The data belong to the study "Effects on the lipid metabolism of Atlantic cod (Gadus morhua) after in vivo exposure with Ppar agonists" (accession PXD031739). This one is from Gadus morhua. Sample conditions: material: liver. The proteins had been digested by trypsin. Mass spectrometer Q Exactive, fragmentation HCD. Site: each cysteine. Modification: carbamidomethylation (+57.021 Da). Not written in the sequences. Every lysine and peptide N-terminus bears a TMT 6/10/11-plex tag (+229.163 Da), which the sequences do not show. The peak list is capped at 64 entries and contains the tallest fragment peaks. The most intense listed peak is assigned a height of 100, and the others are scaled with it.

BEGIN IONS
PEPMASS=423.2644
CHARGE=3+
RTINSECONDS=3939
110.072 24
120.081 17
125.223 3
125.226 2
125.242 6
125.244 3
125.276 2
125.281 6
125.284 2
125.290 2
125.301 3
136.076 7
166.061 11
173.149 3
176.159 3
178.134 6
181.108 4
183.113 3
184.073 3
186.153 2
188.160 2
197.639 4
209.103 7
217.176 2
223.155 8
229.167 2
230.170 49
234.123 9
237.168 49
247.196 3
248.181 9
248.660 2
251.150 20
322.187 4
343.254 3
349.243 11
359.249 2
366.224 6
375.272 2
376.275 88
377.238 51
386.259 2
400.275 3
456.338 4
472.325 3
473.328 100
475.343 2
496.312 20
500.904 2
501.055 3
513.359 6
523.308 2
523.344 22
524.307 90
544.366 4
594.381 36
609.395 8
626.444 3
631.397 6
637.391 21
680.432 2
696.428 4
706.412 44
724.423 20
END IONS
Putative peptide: FFISAPK (prob. 99%)
Modifications: only the fixed ones
Molecular formula: C57[13C]8H100N10[15N]2O13
Backbone bonds with an ion: 6 of 6
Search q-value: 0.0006
Neutral mass: 1266.771 Da
Order taken from the database: none
Fragment assignments:
473.328: y2
524.307: b2
376.275: y1
377.238: b1
230.170: whole tag
237.168: y2++
706.412: b4-H2O
637.391: b3
496.312: a2
724.423: b4
120.081: imm F
349.243: a1
609.395: a3
631.397: y4
696.428: a4
544.366: y3
359.249: y1-NH3